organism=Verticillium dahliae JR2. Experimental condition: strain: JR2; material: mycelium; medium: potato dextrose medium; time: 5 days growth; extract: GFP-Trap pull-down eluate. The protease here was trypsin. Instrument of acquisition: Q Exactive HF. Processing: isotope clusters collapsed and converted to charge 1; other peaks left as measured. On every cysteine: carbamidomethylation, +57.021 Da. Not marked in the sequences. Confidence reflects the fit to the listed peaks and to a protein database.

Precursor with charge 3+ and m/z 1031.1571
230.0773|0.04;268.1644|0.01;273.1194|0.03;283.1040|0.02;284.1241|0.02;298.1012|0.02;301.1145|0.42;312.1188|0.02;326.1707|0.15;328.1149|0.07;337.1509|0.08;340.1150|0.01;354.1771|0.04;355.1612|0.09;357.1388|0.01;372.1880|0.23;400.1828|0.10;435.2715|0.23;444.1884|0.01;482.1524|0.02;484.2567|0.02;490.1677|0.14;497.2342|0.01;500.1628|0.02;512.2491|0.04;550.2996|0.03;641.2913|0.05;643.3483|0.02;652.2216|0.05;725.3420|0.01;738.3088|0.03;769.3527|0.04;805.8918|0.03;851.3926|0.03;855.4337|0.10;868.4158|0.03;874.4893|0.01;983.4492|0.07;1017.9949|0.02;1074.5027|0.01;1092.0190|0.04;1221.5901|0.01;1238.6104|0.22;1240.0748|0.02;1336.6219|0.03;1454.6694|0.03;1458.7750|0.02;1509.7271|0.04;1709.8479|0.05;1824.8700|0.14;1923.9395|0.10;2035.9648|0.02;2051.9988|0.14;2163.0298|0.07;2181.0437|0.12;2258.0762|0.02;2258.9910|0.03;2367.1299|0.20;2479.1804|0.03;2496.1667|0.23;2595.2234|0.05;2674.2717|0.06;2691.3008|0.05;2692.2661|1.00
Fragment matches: y3 +LFR 435.27 | y4 +D 550.30 | y11 1238.61 | y14 +GVD 1509.73 | y15 2+ +T 805.89 | y16 +V 1709.85 | y16 2+ 855.43 | y17 +D 1824.87 | y18 +V 1923.94 | y19 +Q 2052.00 | y20 +E 2181.04 | y21 +W 2367.13 | y22 +E 2496.17 | y23 +V 2595.22 | y24 +P 2692.27 | b3 +ADN 301.11 | b4 +V 400.18 | b5 +P 497.23 | b7 +VE 725.34 | y11-NH3 1221.59 | y12-NH3 1336.62 | y19-NH3 2+ 1017.99 | y20-H2O 2163.03 | y22-NH3 2+ 1240.07 | y24-H2O 2674.27 | b3-H2O 283.10 | a3 273.12 | a4 372.19 | DN internal 230.08 | PVE internal 326.17 | WEQ internal 444.19 | PVEW internal 512.25 | PVEWE internal 641.29 | PVEWEQ internal 769.35
Interpretation: ADNVPVEWEQVDVTGVDASSGRTEDLFR
Match probability: 0.99
Alternatives: -
Calculated mass: 3090.4530 Da
Precursor mass error: -1.2 ppm
Share of listed intensity explained: 79%
Bonds covered: 15 of 27
Protein's organism: Verticillium dahliae
Measured neutral mass: 3090.449 Da